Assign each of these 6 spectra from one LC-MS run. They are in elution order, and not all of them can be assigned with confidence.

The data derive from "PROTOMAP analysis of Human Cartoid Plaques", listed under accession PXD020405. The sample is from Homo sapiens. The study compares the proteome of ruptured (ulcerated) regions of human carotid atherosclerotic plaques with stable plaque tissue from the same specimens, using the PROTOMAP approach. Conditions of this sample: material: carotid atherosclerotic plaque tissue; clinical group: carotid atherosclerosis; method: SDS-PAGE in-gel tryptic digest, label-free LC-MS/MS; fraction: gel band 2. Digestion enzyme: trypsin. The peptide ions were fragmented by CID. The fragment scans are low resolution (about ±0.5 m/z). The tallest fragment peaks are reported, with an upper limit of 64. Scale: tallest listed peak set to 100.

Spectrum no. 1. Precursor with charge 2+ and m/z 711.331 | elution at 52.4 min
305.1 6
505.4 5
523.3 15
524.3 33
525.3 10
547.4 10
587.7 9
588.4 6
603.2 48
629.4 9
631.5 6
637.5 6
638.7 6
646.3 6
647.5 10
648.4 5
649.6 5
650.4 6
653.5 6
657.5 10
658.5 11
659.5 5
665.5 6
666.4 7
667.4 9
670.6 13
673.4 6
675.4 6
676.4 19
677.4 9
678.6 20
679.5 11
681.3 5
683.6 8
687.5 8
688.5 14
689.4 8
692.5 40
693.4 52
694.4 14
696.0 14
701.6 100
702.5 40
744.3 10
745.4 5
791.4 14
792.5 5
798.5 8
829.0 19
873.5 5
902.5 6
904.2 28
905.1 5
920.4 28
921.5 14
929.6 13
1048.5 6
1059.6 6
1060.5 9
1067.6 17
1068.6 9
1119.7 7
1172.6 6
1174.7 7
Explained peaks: no assignments
Proposed sequence: unknown
Precursor neutral mass: 1420.647 Da

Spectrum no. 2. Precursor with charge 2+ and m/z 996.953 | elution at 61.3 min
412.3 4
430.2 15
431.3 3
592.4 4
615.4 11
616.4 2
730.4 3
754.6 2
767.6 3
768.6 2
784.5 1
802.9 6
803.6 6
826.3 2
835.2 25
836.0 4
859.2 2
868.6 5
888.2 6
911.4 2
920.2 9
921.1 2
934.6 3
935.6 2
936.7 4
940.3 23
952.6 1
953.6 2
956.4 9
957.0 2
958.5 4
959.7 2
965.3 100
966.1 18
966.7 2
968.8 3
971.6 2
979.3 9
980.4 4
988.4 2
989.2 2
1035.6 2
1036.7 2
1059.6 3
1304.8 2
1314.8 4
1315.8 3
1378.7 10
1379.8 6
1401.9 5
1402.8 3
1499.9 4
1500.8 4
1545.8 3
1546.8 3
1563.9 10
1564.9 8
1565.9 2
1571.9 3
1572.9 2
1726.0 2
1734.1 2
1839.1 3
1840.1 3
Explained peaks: 412.3 -> y4-H2O | 430.2 -> y4 | 431.3 -> y4 isotope | 592.4 -> b7 | 615.4 -> y6 | 616.4 -> y6 isotope | 730.4 -> y7 | 835.2 -> y17++ | 920.2 -> y19++ | 934.6 -> y9 | 935.6 -> y9 isotope | 958.5 -> b11 | 959.7 -> b11 isotope | 968.8 -> y20++ | 1035.6 -> y10 | 1059.6 -> b12 | 1378.7 -> b15 | 1379.8 -> b15 isotope | 1401.9 -> y14 | 1402.8 -> y14 isotope | 1545.8 -> b17-H2O | 1546.8 -> b17-NH3 | 1563.9 -> b17 | 1564.9 -> b17 isotope | 1571.9 -> y16 | 1572.9 -> y16 isotope | 1839.1 -> y19 | 1840.1 -> y19 isotope
Proposed sequence: GPP[+15.9949]GPP[+15.9949]GPP[+15.9949]GVTGM[+15.9949]DGQP[+15.9949]GP[+15.9949]K
Certainty: 70%
Runners-up: none
Precursor neutral mass: 1991.891 Da

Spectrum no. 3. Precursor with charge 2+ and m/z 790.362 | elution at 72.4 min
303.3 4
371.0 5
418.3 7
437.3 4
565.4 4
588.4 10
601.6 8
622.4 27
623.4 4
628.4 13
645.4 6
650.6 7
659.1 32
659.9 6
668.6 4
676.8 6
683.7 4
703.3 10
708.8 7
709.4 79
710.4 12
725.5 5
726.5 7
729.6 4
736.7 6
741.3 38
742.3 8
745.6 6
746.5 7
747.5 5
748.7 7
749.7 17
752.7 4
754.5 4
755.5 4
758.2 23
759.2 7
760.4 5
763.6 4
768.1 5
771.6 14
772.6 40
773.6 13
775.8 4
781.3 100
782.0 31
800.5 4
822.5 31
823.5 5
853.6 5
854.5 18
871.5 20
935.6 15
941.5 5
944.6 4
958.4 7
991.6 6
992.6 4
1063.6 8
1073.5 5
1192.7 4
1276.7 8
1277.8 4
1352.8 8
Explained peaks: 437.3 -> y3 | 565.4 -> y4 | 622.4 -> y5 | 623.4 -> y5 isotope | 628.4 -> b5-NH3 | 645.4 -> b5 | 709.4 -> y6 | 710.4 -> y6 isotope | 726.5 -> y12++ | 741.3 -> b6-NH3 | 742.3 -> b6-NH3 isotope | 758.2 -> b6 | 759.2 -> b6 isotope | 781.3 -> p-H2O++ | 822.5 -> y7 | 823.5 -> y7 isotope | 853.6 -> b7-H2O | 854.5 -> b7-NH3 | 871.5 -> b7 | 935.6 -> y8 | 941.5 -> b8-NH3 | 958.4 -> b8 | 1063.6 -> y9 | 1192.7 -> y10 | 1352.8 -> y11
Proposed sequence: QVC[+57.0215]EQLISGQM[+15.9949]N[+0.9840]R
Certainty: 90%
Runners-up: QVC[+57.0215]EQLISGQ[+0.9840]M[+15.9949]NR (5%)
Same sequence; the site is what is uncertain.
Backbone bonds with an ion: 10 of 12
Precursor neutral mass: 1578.709 Da

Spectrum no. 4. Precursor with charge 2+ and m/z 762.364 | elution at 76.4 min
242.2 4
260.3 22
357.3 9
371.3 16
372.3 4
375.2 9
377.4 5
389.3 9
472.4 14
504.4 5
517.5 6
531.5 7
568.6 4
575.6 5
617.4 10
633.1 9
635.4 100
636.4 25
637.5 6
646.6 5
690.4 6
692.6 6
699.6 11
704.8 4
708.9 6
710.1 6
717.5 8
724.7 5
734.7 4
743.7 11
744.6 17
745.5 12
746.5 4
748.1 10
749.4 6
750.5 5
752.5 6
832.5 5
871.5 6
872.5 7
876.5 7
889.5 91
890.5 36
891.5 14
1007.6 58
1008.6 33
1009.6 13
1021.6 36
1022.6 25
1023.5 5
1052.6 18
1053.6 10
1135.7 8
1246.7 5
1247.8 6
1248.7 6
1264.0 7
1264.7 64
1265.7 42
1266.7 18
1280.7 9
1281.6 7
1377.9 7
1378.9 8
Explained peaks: 242.2 -> y2-H2O | 260.3 -> y2 | 357.3 -> y3-H2O | 371.3 -> b3-H2O | 375.2 -> y3 | 389.3 -> b3 | 472.4 -> y4 | 504.4 -> y8++ | 517.5 -> b4 | 568.6 -> y9++ | 617.4 -> y5-H2O | 633.1 -> b10++ | 635.4 -> y5 | 636.4 -> y5 isotope | 871.5 -> b7-H2O | 872.5 -> b7-NH3 | 889.5 -> b7 | 890.5 -> b7 isotope | 1007.6 -> y8 | 1008.6 -> y8 isotope | 1052.6 -> b8 | 1053.6 -> b8 isotope | 1135.7 -> y9 | 1246.7 -> b10-H2O | 1264.7 -> b10 | 1265.7 -> b10 isotope | 1377.9 -> b11
Proposed sequence: C[+71.0371]TLKPC[+57.0215]DYPDIK
Certainty: 75%
Runners-up: none
Precursor neutral mass: 1522.713 Da

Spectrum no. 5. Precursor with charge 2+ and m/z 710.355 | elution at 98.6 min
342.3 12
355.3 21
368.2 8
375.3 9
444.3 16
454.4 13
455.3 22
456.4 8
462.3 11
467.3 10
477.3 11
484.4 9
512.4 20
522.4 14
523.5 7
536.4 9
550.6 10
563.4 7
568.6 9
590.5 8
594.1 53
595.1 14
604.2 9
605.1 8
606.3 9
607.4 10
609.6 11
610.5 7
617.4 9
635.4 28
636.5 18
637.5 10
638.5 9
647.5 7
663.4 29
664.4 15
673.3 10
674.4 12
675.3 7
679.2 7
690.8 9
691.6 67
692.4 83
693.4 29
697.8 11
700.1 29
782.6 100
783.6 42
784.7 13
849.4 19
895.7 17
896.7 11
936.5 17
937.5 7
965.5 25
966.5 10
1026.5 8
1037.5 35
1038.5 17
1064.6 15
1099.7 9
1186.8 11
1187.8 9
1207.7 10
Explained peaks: 355.3 -> a4 | 477.3 -> y4 | 484.4 -> b5 | 606.3 -> y5 | 663.4 -> y6 | 664.4 -> y6 isotope | 849.4 -> y7 | 936.5 -> y8 | 937.5 -> y8 isotope | 1037.5 -> y9 | 1038.5 -> y9 isotope | 1207.7 -> y11
Proposed sequence: LVGITSWGEGC[+71.0371]AR
Certainty: 35%
Runners-up: none
Precursor neutral mass: 1418.695 Da

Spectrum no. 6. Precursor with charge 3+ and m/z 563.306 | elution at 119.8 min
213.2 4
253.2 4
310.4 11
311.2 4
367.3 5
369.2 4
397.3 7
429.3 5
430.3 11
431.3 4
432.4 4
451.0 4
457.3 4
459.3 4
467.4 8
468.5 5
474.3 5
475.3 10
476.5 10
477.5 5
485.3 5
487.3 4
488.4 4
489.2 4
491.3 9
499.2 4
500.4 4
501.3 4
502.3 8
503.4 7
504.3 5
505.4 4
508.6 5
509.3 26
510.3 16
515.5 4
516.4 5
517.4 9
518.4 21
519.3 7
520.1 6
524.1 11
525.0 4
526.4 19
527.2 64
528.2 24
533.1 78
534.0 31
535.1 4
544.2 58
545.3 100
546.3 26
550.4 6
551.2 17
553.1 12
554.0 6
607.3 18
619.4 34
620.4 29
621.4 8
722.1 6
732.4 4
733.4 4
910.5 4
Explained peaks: no assignments
Proposed sequence: unassigned
Precursor neutral mass: 1686.896 Da